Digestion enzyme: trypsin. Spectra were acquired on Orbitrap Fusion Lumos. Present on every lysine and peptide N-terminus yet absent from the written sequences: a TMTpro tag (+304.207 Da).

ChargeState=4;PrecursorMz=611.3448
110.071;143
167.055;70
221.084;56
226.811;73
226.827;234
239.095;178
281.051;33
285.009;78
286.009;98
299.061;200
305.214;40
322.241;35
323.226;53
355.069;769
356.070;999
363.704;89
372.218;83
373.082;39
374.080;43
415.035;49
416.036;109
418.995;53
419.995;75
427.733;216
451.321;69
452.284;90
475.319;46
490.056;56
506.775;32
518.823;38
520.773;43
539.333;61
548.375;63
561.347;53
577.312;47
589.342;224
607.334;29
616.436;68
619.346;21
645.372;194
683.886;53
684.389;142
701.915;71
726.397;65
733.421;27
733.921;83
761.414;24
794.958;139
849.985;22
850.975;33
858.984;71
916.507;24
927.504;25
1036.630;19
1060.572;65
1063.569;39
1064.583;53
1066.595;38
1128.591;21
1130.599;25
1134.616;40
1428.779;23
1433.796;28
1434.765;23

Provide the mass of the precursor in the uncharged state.
2441.350 Da, where the mass equals 4 times (m/z − 1.00728).

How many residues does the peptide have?
14 residues.

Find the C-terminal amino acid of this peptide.
Lysine [K].

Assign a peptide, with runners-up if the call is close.
FHHQWLPDELRVEK
Confidence in the match: 99%

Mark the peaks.
451.32: y_1, 539.33: y_6++, 645.37: y_8++, 701.92: y_9++, 794.96: y_10++, 858.98: y_11++, 452.28: b_1, 589.34: b_2, 726.40: b_3, 363.70: b_3++, 427.73: b_4++, 520.77: b_5++, 577.31: b_6++, 849.99: y_11-H2O++, 561.35: a_2, 110.07: imm H, 305.21: whole tag

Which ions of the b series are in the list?
b1, b2, b3, b4, b5 and b6.

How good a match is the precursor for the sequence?
By calculation the m/z is 611.3439, which means an error of +1.5 ppm.

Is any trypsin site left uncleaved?
The sequence shows 1: after R11.